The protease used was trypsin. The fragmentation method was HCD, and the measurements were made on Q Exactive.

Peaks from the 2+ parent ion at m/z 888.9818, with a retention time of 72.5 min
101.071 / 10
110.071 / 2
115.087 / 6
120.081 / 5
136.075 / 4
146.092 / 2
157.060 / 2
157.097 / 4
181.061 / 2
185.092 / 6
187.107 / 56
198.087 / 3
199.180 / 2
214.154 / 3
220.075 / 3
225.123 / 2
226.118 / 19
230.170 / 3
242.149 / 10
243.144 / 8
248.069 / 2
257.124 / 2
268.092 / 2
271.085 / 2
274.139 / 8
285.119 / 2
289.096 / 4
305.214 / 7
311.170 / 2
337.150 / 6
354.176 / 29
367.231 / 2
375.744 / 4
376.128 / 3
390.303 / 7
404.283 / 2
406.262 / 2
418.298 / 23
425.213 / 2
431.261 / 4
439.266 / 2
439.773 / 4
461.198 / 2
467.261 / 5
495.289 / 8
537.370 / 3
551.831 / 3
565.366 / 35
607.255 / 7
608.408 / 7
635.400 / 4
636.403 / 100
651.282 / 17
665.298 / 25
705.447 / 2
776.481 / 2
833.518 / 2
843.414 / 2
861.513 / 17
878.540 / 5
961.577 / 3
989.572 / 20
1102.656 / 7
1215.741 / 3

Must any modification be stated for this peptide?
Yes, it is modified: a TMTpro tag on the N-terminus and carbamidomethylation on C10.

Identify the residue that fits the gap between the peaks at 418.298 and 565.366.
Between the peaks lies a gap of 147.068, matching phenylalanine (F), for which the residue mass is 147.068.

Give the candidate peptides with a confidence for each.
(tmtpro)-LFAPQQILQC(cam)SPA 99%

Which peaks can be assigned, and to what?
187.11	y2
274.14	y3
418.30	b1
565.37	b2
636.40	b3
861.51	b5
989.57	b6
1102.66	b7
1215.74	b8
390.30	a1
537.37	a2
608.41	a3
833.52	a5
961.58	a6
157.10	int SP-CO
185.09	int SP
214.15	int QI-CO
220.08	int C(cam)S-CO
226.12	int PQ
242.15	int QI
248.07	int C(cam)S
257.12	int QQ
289.10	int QC(cam)
354.18	int PQQ
376.13	int QC(cam)S
425.21	int APQQ
467.26	int PQQI
101.07	imm Q
120.08	imm F
305.21	whole tag

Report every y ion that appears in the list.
y2 and y3.

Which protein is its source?
Thymidine kinase, cytosolic (TK1, P04183), residues 221 to 233.